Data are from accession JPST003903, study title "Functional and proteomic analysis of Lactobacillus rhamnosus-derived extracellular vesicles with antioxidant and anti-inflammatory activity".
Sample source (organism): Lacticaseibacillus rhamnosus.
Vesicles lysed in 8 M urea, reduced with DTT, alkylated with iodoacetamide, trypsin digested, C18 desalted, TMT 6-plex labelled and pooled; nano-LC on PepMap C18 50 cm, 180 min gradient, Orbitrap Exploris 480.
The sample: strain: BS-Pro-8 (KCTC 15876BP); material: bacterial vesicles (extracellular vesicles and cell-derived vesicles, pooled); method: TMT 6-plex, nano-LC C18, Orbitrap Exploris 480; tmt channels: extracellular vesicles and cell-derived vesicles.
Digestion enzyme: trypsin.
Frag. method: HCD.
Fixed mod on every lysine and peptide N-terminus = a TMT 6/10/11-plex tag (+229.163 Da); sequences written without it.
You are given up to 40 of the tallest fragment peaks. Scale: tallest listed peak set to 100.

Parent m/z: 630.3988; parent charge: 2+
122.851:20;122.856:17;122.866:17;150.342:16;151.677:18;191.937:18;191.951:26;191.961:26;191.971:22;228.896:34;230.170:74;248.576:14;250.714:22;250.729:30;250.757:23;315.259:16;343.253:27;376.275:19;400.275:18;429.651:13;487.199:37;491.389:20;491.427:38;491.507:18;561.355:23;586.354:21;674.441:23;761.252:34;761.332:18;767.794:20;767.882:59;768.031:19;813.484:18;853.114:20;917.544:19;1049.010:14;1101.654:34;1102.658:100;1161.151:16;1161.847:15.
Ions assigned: intact tag 230.170, a1+ 315.259, b1+ 343.253, y1+ 376.275, b2+ 400.275, y3+ 561.355, b3+ 586.354, y4+ 674.441, b5+ 813.484, y6+ 917.544
Ranking:
1) IGWLNAK (confidence 0.99)
Formula: C54[13C]8H100N12[15N]2O13 | Calculated mass: 1258.7803 Da | Precursor mass error: +2.1 ppm | Matched intensity: 25% | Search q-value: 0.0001 | Neutral mass: 1258.783 Da